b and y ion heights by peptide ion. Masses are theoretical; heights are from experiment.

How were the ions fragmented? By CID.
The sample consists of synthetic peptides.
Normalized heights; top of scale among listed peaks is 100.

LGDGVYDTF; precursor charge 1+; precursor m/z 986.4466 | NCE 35
821.368	100.0 = b8
720.320	49.0 = b7
605.293	26.0 = b6
545.224	21.0 = y4
442.230	19.0 = b5
873.362	7.0 = y8
816.341	5.0 = y7
701.314	3.0 = y6
286.140	2.0 = b3
644.293	2.0 = y5
343.161	1.0 = b4

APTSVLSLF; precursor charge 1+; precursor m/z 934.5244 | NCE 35
769.445	100.0 = b8
569.329	47.7 = b6
656.361	32.3 = b7
456.245	16.9 = b5
357.177	4.6 = b4
479.286	3.1 = y4
863.487	3.1 = y8
578.355	1.5 = y5
665.387	1.5 = y6

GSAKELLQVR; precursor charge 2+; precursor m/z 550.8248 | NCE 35
757.457	100.0 = y6
628.414	52.0 = y5
515.330	37.0 = y4
443.279	34.0 = y7²⁺
402.246	23.0 = y3
478.798	17.0 = y8²⁺
473.235	16.0 = b5
586.320	11.0 = b6
699.404	10.0 = b7
885.552	8.0 = y7
274.187	7.0 = y2
522.314	7.0 = y9²⁺
827.462	6.0 = b8
926.531	6.0 = b9
175.119	5.0 = y1
344.193	5.0 = b4
956.589	1.0 = y8

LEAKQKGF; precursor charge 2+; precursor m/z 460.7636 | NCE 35
678.393	100.0 = y6
339.700	91.0 = y6²⁺
243.134	43.0 = b2
404.222	25.0 = y7²⁺
442.266	22.0 = b4
378.224	15.0 = b7²⁺
607.356	14.0 = y5
223.108	12.0 = y2
698.420	12.0 = b6
479.261	11.0 = y4
351.203	8.0 = y3
570.325	8.0 = b5
240.134	7.0 = y4²⁺
314.171	7.0 = b3
807.436	7.0 = y7
349.713	5.0 = b6²⁺
166.086	3.0 = y1
755.441	3.0 = b7
221.637	1.0 = b4²⁺

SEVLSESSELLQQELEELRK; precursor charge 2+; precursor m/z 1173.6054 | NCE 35
1285.711	100.0 = y10
1044.568	99.0 = y8
1398.795	72.0 = y11
916.510	61.0 = y7
1065.568	58.0 = y18²⁺
1016.034	50.0 = y17²⁺
959.492	48.0 = y16²⁺
1701.902	44.0 = y14
787.467	40.0 = y6
1614.870	29.0 = y13
674.383	26.0 = y5
1527.838	26.0 = y12
545.341	24.0 = y4
851.455	22.0 = y14²⁺
1061.500	20.0 = b10
1917.976	19.0 = y16
416.298	17.0 = y3
948.416	11.0 = b9
1559.744	11.0 = b14
1830.944	11.0 = y15
645.309	7.0 = b6
1130.089	7.0 = y19²⁺
1801.870	7.0 = b16
732.341	6.0 = b7
915.976	6.0 = y15²⁺
1430.701	6.0 = b13
1100.553	5.0 = b19²⁺
1302.642	5.0 = b12
429.234	4.0 = b4
516.266	4.0 = b5
1930.913	4.0 = b17
699.901	3.0 = y11²⁺
764.422	3.0 = y12²⁺
807.938	3.0 = y13²⁺
1672.828	3.0 = b15
643.359	2.0 = y10²⁺
819.373	2.0 = b8
1174.584	1.0 = b11

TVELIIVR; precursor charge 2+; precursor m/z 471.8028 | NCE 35
742.482	100.0 = y6
201.123	34.7 = b2
387.271	25.0 = y3
500.355	23.6 = y4
613.440	20.8 = y5
443.250	15.3 = b4
274.187	12.5 = y2
330.166	11.1 = b3
556.334	11.1 = b5
175.119	6.9 = y1
669.418	5.6 = b6
371.745	4.2 = y6²⁺
768.487	2.8 = b7
421.279	1.4 = y7²⁺

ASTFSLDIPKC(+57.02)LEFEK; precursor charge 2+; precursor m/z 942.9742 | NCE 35
1050.529	100.0 = y8
1163.613	29.0 = y9
1278.640	28.0 = y10
813.416	12.0 = y13²⁺
722.336	9.0 = b7
739.882	9.0 = y12²⁺
1391.724	8.0 = y11
1478.756	8.0 = y12
825.381	7.0 = y6
423.224	6.0 = y3
835.420	6.0 = b8
863.940	6.0 = y14²⁺
1462.725	5.0 = b13
552.266	3.0 = y4
665.350	3.0 = y5
907.456	3.0 = y15²⁺
1333.682	3.0 = b12
1738.836	3.0 = b15
696.366	2.0 = y11²⁺
953.476	2.0 = y7
1609.793	2.0 = b14
1625.824	2.0 = y13
407.193	1.0 = b4
494.225	1.0 = b5
525.768	1.0 = y8²⁺
582.310	1.0 = y9²⁺
607.309	1.0 = b6
869.921	1.0 = b15²⁺
1220.598	1.0 = b11

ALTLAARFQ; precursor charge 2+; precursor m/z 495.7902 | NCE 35
844.504	100.0 = b8
521.283	54.2 = y4
470.297	45.8 = b5
592.320	45.8 = y5
697.436	37.5 = b7
185.128	33.3 = b2
403.730	33.3 = y7²⁺
422.756	33.3 = b8²⁺
806.452	29.2 = y7
399.260	25.0 = b4
450.246	25.0 = y3
294.145	20.8 = y2
541.334	20.8 = b6
147.076	16.7 = y1
705.404	16.7 = y6
286.176	12.5 = b3
460.272	12.5 = y8²⁺

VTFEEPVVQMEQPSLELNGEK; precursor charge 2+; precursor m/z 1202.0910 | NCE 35
986.515	100.0 = y9
1417.667	40.0 = b12
1502.716	39.0 = y13
1374.657	34.0 = y12
1797.905	32.0 = y16
1601.752	24.0 = b14
1114.574	20.0 = y10
1243.616	20.0 = y11
901.467	19.0 = b8
899.456	17.0 = y16²⁺
1029.525	14.0 = b9
1160.566	14.0 = b10
802.430	12.0 = y7
1289.608	12.0 = b11
1102.033	8.0 = y19²⁺
689.346	6.0 = y6
560.304	5.0 = y5
606.277	5.0 = b5
1714.836	5.0 = b15
963.977	4.0 = y17²⁺
1843.878	4.0 = b16
889.463	3.0 = y8
1028.499	3.0 = y18²⁺
1926.948	3.0 = y17
447.220	2.0 = y4
1700.852	2.0 = y15
1956.962	2.0 = b17
477.234	1.0 = b4
703.330	1.0 = b6
801.396	1.0 = y14²⁺
1514.720	1.0 = b13

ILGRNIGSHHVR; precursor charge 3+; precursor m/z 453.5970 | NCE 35
566.808	100.0 = y10²⁺
623.350	65.0 = y11²⁺
411.246	28.0 = y3
274.187	15.0 = y2
548.305	11.0 = y4
543.302	10.0 = b10²⁺
592.836	10.0 = b11²⁺
474.772	8.0 = b9²⁺
175.119	7.0 = y1
692.359	7.0 = y6
403.225	5.0 = y7²⁺
635.337	5.0 = y5
811.478	5.0 = b8
227.175	4.0 = b2
318.172	4.0 = y5²⁺
346.683	4.0 = y6²⁺
538.297	4.0 = y9²⁺
554.341	4.0 = b5
206.127	3.0 = y3²⁺
440.298	3.0 = b4
724.446	3.0 = b7
948.537	3.0 = b9
667.425	2.0 = b6
362.727	1.0 = b7²⁺
406.243	1.0 = b8²⁺

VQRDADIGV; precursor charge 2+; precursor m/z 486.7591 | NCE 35
798.410	100.0 = b7
428.220	54.0 = b8²⁺
437.225	51.0 = y8²⁺
685.326	34.0 = b6
175.108	30.0 = y2
399.709	28.0 = b7²⁺
855.432	21.0 = b8
745.384	14.0 = y7
288.192	11.0 = y3
570.299	9.0 = b5
384.235	7.0 = b3
228.134	5.0 = b2
343.167	5.0 = b6²⁺
403.219	4.0 = y4
873.442	3.0 = y8
499.262	2.0 = b4
589.283	2.0 = y6

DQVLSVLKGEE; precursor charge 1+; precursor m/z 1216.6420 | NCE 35
1069.589	100.0 = b10
940.546	39.0 = b9
575.304	37.0 = y5
1101.615	29.0 = y10
755.430	25.0 = b7
462.219	21.0 = y4
761.404	21.0 = y7
642.346	14.0 = b6
874.488	14.0 = y8
674.372	9.0 = y6
973.556	7.0 = y9
456.245	5.0 = b4
883.525	5.0 = b8
543.277	4.0 = b5
343.161	2.0 = b3

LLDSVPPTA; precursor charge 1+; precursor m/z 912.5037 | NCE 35
385.208	100.0 = y4
823.456	6.0 = b8
288.155	4.0 = y3
528.303	2.0 = b5